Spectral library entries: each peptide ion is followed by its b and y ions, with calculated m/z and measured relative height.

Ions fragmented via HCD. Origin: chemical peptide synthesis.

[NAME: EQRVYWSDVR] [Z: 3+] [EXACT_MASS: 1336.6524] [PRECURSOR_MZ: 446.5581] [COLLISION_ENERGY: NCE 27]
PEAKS
[175.119,6] y1
[238.627,5] y4^2
[274.187,100] y2
[331.666,4] y5^2
[389.214,21] y3
[414.210,6] b3
[431.714,2] b6^2
[476.246,82] y4
[513.278,13] b4
[540.783,8] y8^2
[604.812,6] y9^2
[662.326,56] y5
[676.341,22] b5
[825.389,8] y6
[862.421,2] b6

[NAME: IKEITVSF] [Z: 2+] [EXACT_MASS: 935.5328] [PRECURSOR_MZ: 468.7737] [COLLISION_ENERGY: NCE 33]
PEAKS
[166.086,100] y1
[242.186,8] b2
[253.118,74] y2
[352.187,2] y3
[371.229,14] b3
[484.313,4] b4
[585.361,7] b5
[684.429,8] b6
[771.461,3] b7
[823.456,4] y7

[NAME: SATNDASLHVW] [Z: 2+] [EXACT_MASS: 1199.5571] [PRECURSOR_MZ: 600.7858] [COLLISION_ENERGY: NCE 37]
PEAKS
[159.076,100] b2
[205.097,41] y1
[260.124,23] b3
[304.166,26] y2
[374.167,2] b4
[441.224,82] y3
[489.194,8] b5
[554.309,17] y4
[557.270,3] y10^2
[641.341,33] y5
[712.378,27] y6
[760.347,1] b8
[827.405,26] y7
[897.406,3] b9
[941.448,14] y8
[996.474,1] b10
[1042.495,9] y9

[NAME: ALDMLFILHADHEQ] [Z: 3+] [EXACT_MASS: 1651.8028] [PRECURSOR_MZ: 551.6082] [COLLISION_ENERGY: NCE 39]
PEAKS
[147.076,16] y1
[185.128,100] b2
[300.155,76] b3
[368.654,9] y6^2
[413.178,53] y3
[481.738,7] y8^2
[528.205,29] y4
[555.272,7] y9^2
[599.242,35] y5
[736.301,72] y6
[849.385,54] y7
[962.469,32] y8
[1109.537,33] y9
[1222.621,8] y10